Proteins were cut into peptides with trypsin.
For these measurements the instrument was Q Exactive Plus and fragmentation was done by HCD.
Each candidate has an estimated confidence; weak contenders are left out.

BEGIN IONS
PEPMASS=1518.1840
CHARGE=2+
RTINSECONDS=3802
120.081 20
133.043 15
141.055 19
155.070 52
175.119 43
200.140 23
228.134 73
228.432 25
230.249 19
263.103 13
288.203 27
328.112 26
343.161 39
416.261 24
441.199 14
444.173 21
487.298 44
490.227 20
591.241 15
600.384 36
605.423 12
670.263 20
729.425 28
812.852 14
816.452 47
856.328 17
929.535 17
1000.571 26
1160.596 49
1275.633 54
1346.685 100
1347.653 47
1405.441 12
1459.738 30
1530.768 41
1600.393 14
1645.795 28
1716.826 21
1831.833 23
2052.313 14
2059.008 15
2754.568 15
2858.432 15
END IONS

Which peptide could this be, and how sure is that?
{"NLDFC[Carbamidomethyl]PDDLNDADAIADC[Carbamidomethyl]ALSELAQLR": "99%"}

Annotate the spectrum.
1346.685 y12
228.134 b2
1275.633 y11
1160.596 y10
816.452 y7
487.298 y4
175.119 y1
1530.768 y14
343.161 b3
600.384 y5
1459.738 y13
1645.795 y15
729.425 y6
288.203 y2
328.112 internal PDD
1000.571 y9
416.261 y3
200.140 a2
1716.826 y16
120.081 imm. F
670.263 internal PDDLND
490.227 b4
929.535 y8
2059.008 y19
133.043 imm. C(cam)
441.199 internal PDDL
263.103 internal DF

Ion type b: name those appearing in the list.
b2, b3 and b4.